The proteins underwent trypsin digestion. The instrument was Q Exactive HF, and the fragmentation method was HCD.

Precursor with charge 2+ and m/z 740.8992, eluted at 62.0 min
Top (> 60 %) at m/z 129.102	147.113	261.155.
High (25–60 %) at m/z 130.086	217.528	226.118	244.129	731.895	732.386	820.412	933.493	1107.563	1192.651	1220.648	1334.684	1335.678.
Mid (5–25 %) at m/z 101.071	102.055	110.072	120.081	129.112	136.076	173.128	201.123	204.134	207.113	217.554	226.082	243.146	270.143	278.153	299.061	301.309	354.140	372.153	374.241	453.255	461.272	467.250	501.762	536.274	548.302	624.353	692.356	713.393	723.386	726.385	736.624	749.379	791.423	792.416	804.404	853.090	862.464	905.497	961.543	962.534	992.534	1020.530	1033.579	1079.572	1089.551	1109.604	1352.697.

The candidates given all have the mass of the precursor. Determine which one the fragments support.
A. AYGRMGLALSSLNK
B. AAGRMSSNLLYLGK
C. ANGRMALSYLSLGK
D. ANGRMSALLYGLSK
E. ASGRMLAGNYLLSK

Answer: A

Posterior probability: 0.99
Ion assignments: y1 147.11 | y2 261.16 | y3 374.24 | y4 461.27 | y5 548.30 | y10 1033.58 | b7 749.38 | b8 820.41 | b9 933.49 | b9²⁺ 467.25 | b10 1020.53 | b11 1107.56 | b12 1220.65 | b13 1334.68 | y1-H2O 129.10 | y1-NH3 130.09 | y2-H2O 243.15 | y2-NH3 244.13 | b10-H2O²⁺ 501.76 | b11-H2O 1089.55 | a2 207.11 | a8 792.42 | a9 905.50 | a10 992.53 | a11 1079.57 | a12 1192.65 | parent-H2O²⁺ 731.90 | parent-NH3²⁺ 732.39 | internal LS-CO 173.13 | internal LS 201.12 | immonium R 129.11 | immonium Y 136.08 | b13 iso1 1335.68